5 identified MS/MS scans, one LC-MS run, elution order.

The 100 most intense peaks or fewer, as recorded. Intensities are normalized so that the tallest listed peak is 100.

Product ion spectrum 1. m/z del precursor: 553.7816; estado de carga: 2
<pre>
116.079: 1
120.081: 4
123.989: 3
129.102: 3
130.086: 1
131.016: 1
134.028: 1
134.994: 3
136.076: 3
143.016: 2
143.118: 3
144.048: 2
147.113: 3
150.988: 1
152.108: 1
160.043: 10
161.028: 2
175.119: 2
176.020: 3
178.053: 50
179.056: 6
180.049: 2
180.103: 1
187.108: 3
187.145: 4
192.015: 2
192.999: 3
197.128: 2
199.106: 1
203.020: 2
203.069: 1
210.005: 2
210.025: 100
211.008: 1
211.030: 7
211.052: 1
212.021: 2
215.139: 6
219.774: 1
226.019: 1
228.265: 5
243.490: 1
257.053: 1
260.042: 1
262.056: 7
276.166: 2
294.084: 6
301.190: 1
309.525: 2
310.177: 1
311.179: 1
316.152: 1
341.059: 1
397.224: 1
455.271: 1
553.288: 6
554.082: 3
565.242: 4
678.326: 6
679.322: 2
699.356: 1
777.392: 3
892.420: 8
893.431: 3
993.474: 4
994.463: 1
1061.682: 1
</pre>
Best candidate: LTDVIC[+57.0215]ETR (90%)
Ions assigned: y7 = 892.42 | y5 = 678.33 | b2 = 215.14 | y8 = 993.47 | y4 = 565.24 | a2 = 187.15 | y6 = 777.39 | b2-H2O = 197.13 | y1 = 175.12 | y2 = 276.17

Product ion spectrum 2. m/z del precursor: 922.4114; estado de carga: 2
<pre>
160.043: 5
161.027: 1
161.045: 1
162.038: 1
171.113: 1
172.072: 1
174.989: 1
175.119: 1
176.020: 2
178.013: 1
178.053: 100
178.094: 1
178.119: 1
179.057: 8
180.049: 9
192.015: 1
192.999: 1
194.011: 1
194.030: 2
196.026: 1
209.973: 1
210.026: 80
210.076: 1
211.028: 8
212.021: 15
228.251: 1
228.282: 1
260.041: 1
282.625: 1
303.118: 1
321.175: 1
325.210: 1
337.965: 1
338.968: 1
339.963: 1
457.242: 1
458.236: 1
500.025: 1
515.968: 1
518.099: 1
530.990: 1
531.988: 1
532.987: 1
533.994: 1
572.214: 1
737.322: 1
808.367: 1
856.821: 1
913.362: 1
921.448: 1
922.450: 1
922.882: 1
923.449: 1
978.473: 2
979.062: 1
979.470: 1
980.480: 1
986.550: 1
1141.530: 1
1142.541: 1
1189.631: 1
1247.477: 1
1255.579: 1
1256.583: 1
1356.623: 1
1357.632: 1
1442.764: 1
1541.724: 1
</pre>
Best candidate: GNMGQTNYGLANSTMER (90%)
Ions assigned: y9 = 978.47 | y7 = 808.37 | y12 = 1356.62 | y10 = 1141.53 | y11 = 1255.58 | y9 iso1 = 979.47 | b2 = 172.07 | y11 iso1 = 1256.58 | y6 = 737.32 | y1 = 175.12 | y12 iso1 = 1357.63 | y10 iso1 = 1142.54 | y9 iso2 = 980.48 | b6-NH3 = 572.21 | y14 = 1541.72

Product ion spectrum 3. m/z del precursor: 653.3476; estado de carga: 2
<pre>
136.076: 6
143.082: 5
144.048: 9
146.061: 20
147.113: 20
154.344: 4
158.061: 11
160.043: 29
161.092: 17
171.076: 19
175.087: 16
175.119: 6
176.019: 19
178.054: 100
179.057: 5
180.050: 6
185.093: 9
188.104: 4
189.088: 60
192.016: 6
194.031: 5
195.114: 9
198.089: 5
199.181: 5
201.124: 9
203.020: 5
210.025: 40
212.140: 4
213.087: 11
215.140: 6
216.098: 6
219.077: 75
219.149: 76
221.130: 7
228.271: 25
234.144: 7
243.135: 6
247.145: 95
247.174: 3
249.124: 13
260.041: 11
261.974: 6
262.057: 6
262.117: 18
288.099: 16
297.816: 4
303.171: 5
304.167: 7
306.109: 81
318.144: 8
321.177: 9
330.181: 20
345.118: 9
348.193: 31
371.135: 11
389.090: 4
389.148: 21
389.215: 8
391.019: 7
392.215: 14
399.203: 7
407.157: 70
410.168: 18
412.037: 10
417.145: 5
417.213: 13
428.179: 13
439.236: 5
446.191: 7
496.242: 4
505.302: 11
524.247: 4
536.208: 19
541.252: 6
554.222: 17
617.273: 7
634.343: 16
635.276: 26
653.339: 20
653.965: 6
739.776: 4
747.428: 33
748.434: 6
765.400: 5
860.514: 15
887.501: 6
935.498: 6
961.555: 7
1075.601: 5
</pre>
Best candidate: ETNTIIEIASSK (90%)
Ions assigned: y7 = 747.43 | y1 = 147.11 | y6 = 634.34 | y8 = 860.51 | y4 = 392.22 | b4-H2O = 428.18 | b2-H2O = 213.09 | y5 = 505.30 | y3 = 321.18 | y9 = 961.56 | y2 = 234.14 | b4 = 446.19 | y7 iso1 = 748.43 | y10 = 1075.60 | y3-H2O = 303.17

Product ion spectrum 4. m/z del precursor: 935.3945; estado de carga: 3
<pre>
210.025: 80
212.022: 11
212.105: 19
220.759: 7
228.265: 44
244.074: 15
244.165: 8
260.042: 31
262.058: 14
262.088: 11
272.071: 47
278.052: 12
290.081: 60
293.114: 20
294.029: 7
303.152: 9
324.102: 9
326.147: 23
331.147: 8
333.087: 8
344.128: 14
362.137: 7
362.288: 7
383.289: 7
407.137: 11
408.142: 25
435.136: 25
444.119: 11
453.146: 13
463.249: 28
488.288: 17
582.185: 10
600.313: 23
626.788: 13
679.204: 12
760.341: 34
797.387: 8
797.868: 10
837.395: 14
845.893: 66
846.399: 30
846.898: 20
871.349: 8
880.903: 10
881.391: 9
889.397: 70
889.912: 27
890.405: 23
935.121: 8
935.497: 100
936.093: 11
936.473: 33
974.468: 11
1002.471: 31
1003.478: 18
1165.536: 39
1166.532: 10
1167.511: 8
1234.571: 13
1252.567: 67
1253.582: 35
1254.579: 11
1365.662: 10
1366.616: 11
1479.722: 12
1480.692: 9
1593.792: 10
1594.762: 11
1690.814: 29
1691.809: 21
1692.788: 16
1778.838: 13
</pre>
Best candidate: EC[+57.0215]YEDC[+57.0215]GLSPNNLSYLEC[+57.0215]HGTGTK (99%)
Ions assigned: y11 = 1252.57 | y15 2+ = 845.89 | b2 = 290.08 | b2-H2O = 272.07 | y10 = 1165.54 | y7 = 760.34 | y9 = 1002.47 | y15 2+ iso1 = 846.40 | y5 = 463.25 | b3-H2O = 435.14 | internal-YED = 408.14 | internal-PNN = 326.15 | y6 = 600.31 | y15 2+ iso2 = 846.90 | internal-YE = 293.11 | internal-PN = 212.11 | y9 iso1 = 1003.48 | y15-NH3 2+ = 837.40 | b3 = 453.15 | y11 2+ = 626.79 | b5-H2O = 679.20 | y18 2+ = 974.47 | a2 = 262.09 | y12 = 1365.66 | y10 iso1 = 1166.53 | b4 = 582.19 | y16-NH3 2+ = 880.90 | internal-C[+57.0215]Y = 324.10 | internal-DC[+57.0215]G = 333.09 | internal-C[+57.0215]GL = 331.15 | y21-H2O 2+ = 1167.51

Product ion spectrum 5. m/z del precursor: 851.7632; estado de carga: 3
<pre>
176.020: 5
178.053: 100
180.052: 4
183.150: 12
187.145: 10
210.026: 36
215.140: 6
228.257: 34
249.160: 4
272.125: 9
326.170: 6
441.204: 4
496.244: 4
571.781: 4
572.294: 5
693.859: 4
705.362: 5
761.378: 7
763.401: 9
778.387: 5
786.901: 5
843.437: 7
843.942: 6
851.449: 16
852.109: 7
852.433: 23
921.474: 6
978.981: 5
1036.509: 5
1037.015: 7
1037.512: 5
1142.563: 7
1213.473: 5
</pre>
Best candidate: VGDPLDDGVLYGPLHNQPAVDAYK (90%)
Ions assigned: b3 = 272.13 | y7 = 763.40 | y19 2+ iso1 = 1037.02 | y10 = 1142.56 | y15 2+ = 843.44 | y15 2+ iso1 = 843.94 | y17 2+ = 921.47 | internal-DPL = 326.17 | y19 2+ iso2 = 1037.51 | y14 2+ = 786.90 | y19 2+ = 1036.51 | y18 2+ = 978.98 | y13 2+ = 705.36 | y14-NH3 2+ = 778.39 | y4 = 496.24 | y10 2+ = 571.78

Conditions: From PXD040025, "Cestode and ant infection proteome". Sample source (organism): Temnothorax nylanderi. Proteins were cut into peptides with trypsin. MS instrument: Q Exactive HF | fragmentation: HCD.